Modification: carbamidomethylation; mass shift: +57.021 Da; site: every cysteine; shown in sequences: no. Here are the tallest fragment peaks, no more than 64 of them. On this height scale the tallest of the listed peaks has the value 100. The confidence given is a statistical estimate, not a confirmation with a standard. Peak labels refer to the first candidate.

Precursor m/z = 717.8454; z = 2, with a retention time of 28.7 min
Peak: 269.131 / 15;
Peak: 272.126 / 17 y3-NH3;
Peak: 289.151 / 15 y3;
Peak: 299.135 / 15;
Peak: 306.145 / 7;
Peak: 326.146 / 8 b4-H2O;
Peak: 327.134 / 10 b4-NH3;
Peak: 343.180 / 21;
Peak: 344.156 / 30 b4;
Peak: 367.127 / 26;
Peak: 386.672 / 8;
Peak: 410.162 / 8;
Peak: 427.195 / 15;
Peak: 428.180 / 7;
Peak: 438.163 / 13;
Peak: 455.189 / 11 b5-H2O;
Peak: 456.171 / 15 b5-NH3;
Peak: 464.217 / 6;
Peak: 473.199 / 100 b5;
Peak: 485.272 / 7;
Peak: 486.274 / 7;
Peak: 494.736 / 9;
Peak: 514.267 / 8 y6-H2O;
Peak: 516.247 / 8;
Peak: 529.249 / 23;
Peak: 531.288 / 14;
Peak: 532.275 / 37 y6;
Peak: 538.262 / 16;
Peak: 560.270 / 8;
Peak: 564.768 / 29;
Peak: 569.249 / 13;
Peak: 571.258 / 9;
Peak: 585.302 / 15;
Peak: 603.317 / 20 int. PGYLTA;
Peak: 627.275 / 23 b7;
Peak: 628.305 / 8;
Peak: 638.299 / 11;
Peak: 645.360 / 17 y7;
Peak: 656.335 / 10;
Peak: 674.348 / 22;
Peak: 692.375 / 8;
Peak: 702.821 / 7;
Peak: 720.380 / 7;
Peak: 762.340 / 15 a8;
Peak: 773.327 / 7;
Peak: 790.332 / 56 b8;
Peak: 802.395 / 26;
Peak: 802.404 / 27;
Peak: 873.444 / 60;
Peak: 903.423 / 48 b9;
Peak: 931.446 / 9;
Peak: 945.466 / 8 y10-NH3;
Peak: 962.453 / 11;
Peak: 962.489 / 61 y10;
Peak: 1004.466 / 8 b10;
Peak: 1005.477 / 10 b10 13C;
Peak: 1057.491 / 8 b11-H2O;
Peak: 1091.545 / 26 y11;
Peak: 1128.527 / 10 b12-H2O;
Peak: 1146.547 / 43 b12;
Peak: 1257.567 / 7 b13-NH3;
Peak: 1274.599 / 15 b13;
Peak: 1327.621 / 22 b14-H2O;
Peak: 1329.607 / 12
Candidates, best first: {"GSAQEPGYLTAAQAA": 0.99}
Elemental formula: C61H95N17O23
Precursor mass error: -1.7 ppm
Species: Caulobacter vibrioides
Precursor neutral mass: 1433.676 Da

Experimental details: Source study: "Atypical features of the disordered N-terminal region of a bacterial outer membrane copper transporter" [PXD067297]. Origin (species): Caulobacter vibrioides NA1000. Conditions of this sample: strain: NA1000; medium: PYE. The digestion used trypsin. MS instrument: timsTOF Pro.